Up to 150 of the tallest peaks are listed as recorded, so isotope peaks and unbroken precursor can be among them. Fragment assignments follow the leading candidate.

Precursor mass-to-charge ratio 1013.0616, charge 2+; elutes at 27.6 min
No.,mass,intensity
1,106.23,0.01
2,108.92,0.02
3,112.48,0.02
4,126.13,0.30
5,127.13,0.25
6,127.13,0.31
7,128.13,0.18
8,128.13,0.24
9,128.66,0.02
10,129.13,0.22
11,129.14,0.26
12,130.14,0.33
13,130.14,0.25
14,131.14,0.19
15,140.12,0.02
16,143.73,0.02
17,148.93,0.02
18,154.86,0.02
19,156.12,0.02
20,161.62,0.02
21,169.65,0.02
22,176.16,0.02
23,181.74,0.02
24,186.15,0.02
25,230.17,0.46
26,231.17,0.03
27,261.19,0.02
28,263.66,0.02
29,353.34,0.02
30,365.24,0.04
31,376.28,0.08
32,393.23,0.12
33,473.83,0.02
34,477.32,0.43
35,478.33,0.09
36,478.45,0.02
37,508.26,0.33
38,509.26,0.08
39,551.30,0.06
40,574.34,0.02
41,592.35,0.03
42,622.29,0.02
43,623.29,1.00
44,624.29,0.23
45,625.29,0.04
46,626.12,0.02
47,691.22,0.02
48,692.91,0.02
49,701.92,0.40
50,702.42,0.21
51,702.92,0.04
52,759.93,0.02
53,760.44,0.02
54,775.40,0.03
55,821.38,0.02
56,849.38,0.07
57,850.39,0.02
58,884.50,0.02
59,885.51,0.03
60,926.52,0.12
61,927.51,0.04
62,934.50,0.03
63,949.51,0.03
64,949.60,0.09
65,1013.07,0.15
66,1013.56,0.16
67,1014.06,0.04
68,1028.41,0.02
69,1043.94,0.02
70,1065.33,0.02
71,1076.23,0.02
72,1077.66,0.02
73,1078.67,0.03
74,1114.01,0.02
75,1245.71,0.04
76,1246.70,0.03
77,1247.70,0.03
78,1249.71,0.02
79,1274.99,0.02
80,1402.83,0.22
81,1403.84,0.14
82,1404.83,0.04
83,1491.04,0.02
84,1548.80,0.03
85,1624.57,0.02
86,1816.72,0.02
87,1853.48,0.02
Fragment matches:
y1	376.28
y2	477.32
y3	592.35
y4	949.60
y5	1077.66
y8	1402.83
y8²⁺	701.92
b1	393.23
b2	508.26
b3	623.29
b5	849.38
b9	1548.80
y3-H2O	574.34
y8-H2O²⁺	692.91
a1	365.24
precursor²⁺	1013.07
PEVQK[TMT6plex]D internal	926.52
intact tag	230.17
reporter	126.13
reporter	127.13
reporter	127.13
reporter	128.13
reporter	128.13
reporter	129.13
reporter	129.14
reporter	130.14
reporter	130.14
reporter	131.14
intact tag 13C	231.17
y2 13C	478.33
b2 13C	509.26
b3 13C	624.29
b3 13C2	625.29
y8²⁺ 13C	702.42
y8²⁺ 13C2	702.92
b5 13C	850.39
PEVQK[TMT6plex]D internal 13C	927.51
precursor²⁺ 13C	1013.56
precursor²⁺ 13C2	1014.06
y8 13C	1403.84
y8 13C2	1404.83
Hits:
1) [TMT6plex]-YDDPEVQK[TMT6plex]DTK[TMT6plex] (0.99)
Mods: a TMT 6/10/11-plex tag on the N-terminus, a TMT 6/10/11-plex tag on K8 and a TMT 6/10/11-plex tag on K11
Chemical formula: C81[13C]12H148N17[15N]3O29
Bond coverage: 9 of 10
Species: Mus musculus
Observed mass: 2024.109 Da
Residues whose order the peaks leave open: P4-E5

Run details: The biological source of the sample is Mus musculus. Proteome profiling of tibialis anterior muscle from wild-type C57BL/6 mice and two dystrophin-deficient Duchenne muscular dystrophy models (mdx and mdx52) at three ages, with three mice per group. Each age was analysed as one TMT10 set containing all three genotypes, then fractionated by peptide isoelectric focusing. Recorded for this sample: strain: C57BL/6 background; material: tibialis anterior muscle; health: mixed: healthy and Duchenne muscular dystrophy models; time: 80 weeks of age; multiplexed genotypes: wild type, mdx, mdx52 (3 mice each); fraction: IEF fraction 31. The peptides come from proteins digested with trypsin. Note that the data were acquired on Q Exactive with HCD fragmentation.